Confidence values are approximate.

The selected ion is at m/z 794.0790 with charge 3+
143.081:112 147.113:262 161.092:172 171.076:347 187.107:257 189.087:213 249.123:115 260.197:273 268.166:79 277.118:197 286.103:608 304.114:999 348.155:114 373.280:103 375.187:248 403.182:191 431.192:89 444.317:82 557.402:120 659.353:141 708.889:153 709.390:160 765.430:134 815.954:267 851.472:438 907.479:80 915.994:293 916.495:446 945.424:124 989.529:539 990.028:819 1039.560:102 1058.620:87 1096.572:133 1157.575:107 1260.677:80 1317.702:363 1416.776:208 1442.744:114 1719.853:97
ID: STDVFEATLVGSDERTDIALIK, probability 99%
Molecular formula: C103H170N26O38
Calculated monoisotopic mass: 2379.2169 Da
Precursor error: -0.7 ppm
Intensity explained: 89%
Cleavages seen: 16 of 21
Source protein: Probable periplasmic serine endoprotease DegP-like (B9G79_05350, A0A1Z3N6D9)
Position in protein: 131-152
Organism: Bdellovibrio bacteriovorus
Peak identities: 147.113 [y1], 260.197 [y2], 373.280 [y3], 444.317 [y4], 557.402 [y5], 1058.620 [y9], 1260.677 [y11], 1317.702 [y12], 659.353 [y12(2+)], 1416.776 [y13], 708.889 [y13(2+)], 765.430 [y14(2+)], 815.954 [y15(2+)], 851.472 [y16(2+)], 915.994 [y17(2+)], 989.529 [y18(2+)], 1096.572 [y20(2+)], 189.087 [b2], 304.114 [b3], 403.182 [b4], 907.479 [y17-NH3(2+)], 171.076 [b2-H2O], 286.103 [b3-H2O], 161.092 [a2], 375.187 [a4], 249.123 [internal FE-CO], 277.118 [internal FE], 348.155 [internal FEA], 709.390 [y13(2+)+i], 916.495 [y17(2+)+i], 990.028 [y18(2+)+i]

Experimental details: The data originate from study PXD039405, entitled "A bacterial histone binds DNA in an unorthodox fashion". Conditions of this sample: organism: Bdellovibrio bacteriovorus; material: cells; extract: whole cell extract; method: Q Exactive, HCD, 120 min gradient. Proteins were cut into peptides with trypsin. The peptide ions were fragmented by HCD.